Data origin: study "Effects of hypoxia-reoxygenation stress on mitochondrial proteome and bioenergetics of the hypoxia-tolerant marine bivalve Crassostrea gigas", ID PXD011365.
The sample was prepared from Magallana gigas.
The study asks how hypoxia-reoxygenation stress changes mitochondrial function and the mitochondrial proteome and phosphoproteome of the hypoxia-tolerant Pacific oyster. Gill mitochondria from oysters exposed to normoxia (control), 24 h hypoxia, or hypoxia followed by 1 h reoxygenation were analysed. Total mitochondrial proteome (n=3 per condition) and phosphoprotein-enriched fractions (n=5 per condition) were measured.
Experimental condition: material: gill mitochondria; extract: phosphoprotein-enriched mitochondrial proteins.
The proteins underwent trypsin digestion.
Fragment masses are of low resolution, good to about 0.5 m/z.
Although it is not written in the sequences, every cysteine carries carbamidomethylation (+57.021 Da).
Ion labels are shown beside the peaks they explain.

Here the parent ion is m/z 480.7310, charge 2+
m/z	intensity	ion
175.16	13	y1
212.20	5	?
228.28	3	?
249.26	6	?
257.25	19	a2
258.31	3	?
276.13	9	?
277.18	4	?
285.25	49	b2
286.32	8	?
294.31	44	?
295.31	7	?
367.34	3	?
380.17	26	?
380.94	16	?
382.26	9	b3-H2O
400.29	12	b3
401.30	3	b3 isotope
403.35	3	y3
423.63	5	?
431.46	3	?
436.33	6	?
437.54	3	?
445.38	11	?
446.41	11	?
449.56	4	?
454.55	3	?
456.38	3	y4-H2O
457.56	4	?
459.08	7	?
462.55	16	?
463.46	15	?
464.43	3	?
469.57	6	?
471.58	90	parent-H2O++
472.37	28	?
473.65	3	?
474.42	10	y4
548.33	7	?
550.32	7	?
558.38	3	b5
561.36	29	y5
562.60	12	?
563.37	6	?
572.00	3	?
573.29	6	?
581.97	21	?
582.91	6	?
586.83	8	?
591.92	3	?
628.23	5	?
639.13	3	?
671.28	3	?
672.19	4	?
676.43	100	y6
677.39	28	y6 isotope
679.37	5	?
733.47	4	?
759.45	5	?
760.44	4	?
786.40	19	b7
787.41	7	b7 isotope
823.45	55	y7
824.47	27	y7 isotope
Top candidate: HFDSAIDR
Confidence in the match: 99%
Backbone bonds with an ion: 6 of 7
Observed mass: 959.447 Da
Residues whose order the peaks leave open: I6-D7